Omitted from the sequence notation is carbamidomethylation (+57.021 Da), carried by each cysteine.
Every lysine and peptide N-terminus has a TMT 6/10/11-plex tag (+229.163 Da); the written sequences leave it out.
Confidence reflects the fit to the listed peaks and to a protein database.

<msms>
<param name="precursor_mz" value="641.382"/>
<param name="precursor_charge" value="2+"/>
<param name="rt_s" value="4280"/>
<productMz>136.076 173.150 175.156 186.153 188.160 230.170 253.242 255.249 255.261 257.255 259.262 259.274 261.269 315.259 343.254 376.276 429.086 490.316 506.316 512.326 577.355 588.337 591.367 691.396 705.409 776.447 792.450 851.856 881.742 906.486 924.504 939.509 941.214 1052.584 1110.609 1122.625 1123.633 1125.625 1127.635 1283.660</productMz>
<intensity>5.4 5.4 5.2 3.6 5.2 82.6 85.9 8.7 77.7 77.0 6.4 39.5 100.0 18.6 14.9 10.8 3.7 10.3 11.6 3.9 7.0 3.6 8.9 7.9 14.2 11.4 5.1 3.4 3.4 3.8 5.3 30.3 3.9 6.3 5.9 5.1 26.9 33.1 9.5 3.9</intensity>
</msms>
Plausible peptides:
  IYANTNK (confidence 99%)
Elemental formula: C52[13C]8H98N12[15N]2O16
Theoretical neutral mass: 1280.7494 Da
Intensity explained: 31%
Bond coverage: 6 of 6
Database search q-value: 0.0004
Protein: Echinoderm microtubule-associated protein-like 6 (MGAL_10B049191, A0A8B6BJR3)
Residues: 1187-1193
Organism: Mytilus galloprovincialis
Order not shown by the fragments: none
Explained peaks: imm. Y (136.076), whole tag (230.170), a1 (315.259), b1 (343.254), y1 (376.276), y2 (490.316), b2 (506.316), b3 (577.355), y3 (591.367), b4 (691.396), y4 (705.409), y5 (776.447), b5 (792.450), b6 (906.486), y6 (939.509)

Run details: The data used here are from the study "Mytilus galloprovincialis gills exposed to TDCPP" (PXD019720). The analysed material came from Mytilus galloprovincialis. Sample details: run type: fraction series; material: gills; mixed conditions: control, solvent control (acetone) and TDCPP 10 µg/L at 7 and 28 days; extract: high pH reversed-phase peptide fraction; fraction: fraction 6. The proteins were cleaved with trypsin. Mass spectrometer: LTQ Orbitrap Elite.